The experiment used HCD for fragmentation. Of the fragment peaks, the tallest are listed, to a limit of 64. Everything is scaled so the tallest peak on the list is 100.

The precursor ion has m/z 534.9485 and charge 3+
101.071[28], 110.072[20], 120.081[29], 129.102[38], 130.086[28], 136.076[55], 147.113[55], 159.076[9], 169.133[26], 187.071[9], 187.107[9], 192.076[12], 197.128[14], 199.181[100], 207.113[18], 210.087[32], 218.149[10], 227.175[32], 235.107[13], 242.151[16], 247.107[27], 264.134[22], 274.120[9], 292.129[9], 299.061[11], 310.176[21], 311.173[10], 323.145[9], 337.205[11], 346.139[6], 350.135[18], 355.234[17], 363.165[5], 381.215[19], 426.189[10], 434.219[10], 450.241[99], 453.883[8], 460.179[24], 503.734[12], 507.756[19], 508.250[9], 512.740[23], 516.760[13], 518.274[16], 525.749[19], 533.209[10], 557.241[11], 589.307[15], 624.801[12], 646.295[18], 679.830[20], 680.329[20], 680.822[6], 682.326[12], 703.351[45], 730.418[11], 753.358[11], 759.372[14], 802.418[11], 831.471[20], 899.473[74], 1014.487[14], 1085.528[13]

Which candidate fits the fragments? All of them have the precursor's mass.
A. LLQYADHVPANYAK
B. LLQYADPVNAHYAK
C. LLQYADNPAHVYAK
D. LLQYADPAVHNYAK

Candidate B. Ion types: b and y; matched: 11 for A, 15 for B, 11 for C and 12 for D.

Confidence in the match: 0.99
Peak annotations: 101.071 Q immonium, 110.072 H immonium, 129.102 y1-H2O, 130.086 y1-NH3, 136.076 Y immonium, 147.113 y1, 159.076 int. AD-CO, 169.133 int. PV-CO, 187.071 int. AD, 197.128 int. PV, 199.181 a2, 207.113 int. YA-CO, 218.149 y2, 227.175 b2, 235.107 int. YA, 242.151 int. LQ, 264.134 int. QY-CO, 292.129 int. QY, 311.173 int. PVN, 323.145 int. NAH, 350.135 int. YAD, 355.234 b3, 363.165 int. QYA, 381.215 y3, 450.241 y8(2+), 507.756 y9(2+), 518.274 y4, 589.307 y5, 624.801 y11(2+), 679.830 y12-H2O(2+), 680.329 y12-NH3(2+), 682.326 int. PVNAHY, 703.351 y6, 802.418 y7, 899.473 y8, 1014.487 y9, 1085.528 y10